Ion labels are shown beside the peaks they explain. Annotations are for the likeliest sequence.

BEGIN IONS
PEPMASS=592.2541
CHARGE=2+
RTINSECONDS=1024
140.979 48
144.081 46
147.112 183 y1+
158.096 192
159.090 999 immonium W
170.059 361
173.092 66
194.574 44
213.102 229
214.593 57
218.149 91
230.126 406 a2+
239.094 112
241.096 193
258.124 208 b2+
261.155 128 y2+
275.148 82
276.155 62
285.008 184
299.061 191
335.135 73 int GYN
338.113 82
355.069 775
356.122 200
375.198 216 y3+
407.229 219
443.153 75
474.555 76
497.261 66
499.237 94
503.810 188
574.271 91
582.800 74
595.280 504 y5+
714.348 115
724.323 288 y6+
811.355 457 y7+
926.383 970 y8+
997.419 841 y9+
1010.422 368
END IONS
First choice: WADSEGYNNK
Conf.: high
Not ruled out: none found
Mods: none
Elemental formula: C51H70N14O19
Monoisotopic mass: 1182.4942 Da
Error: -0.4 ppm
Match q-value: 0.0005

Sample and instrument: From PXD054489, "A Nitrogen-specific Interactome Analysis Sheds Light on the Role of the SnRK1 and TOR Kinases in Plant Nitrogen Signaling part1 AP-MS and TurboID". Organism: Arabidopsis thaliana. Sample conditions: strain: PSB-D cell culture; material: cell suspension culture cells. The enzyme used for digestion was trypsin. Data were collected on Q Exactive.